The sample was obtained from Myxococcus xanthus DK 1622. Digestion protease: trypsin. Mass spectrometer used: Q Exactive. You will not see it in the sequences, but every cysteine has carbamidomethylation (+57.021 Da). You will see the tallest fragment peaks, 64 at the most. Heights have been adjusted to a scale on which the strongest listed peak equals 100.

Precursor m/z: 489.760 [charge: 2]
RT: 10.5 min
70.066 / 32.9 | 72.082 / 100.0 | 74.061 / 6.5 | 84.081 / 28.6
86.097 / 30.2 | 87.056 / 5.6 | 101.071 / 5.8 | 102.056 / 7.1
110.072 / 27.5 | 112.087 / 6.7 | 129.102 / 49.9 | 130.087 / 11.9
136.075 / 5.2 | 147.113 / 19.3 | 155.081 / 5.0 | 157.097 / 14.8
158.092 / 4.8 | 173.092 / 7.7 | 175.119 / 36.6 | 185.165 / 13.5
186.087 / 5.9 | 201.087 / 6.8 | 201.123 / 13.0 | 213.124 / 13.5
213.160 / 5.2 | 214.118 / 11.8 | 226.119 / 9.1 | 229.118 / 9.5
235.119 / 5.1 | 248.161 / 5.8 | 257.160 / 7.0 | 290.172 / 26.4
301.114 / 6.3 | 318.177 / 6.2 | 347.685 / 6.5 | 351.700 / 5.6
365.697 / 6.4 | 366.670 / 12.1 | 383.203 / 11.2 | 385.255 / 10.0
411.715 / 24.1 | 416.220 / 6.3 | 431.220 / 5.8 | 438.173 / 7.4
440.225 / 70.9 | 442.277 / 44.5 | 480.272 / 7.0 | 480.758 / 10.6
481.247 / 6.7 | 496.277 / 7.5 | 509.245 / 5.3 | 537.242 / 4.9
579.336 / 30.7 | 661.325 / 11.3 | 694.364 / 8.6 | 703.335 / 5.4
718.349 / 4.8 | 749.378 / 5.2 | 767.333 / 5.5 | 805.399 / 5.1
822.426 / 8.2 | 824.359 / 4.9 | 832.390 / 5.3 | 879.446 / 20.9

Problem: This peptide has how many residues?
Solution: 10 amino acid residues.

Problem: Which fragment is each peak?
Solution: y1 +R at 175.119 | y3 +PL at 385.255 | y4 +G at 442.277 | y5 +H at 579.336 | y5^2+ at 290.172 | y6 +D at 694.364 | y6^2+ at 347.685 | y7^2+ +A at 383.203 | y8 +G at 822.426 | y8^2+ at 411.715 | y9 +G at 879.446 | y9^2+ at 440.225 | b2 +VG at 157.097 | b3 +G at 214.118 | b6 +ADH at 537.242 | y1-NH3 at 158.092 | y8-NH3 at 805.399 | y9-H2O^2+ at 431.220 | a2 at 129.102 | a6 at 509.245 | p-H2O^2+ at 480.758 | p-NH3^2+ at 481.247 | GP internal at 155.081 | GGA internal at 186.087 | GGAD internal at 301.114 | immonium P at 70.066 | immonium V at 72.082 | immonium L/I at 86.097 | immonium H at 110.072 | immonium R-NH3 at 112.087

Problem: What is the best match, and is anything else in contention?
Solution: VGGADHGPLR
Confidence in the match: almost certain

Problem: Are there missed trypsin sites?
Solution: No missed sites.

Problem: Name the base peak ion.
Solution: What appears at m/z 72.082 is immonium V, namely the immonium ion of valine.

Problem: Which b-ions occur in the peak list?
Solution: b2, b3 and b6.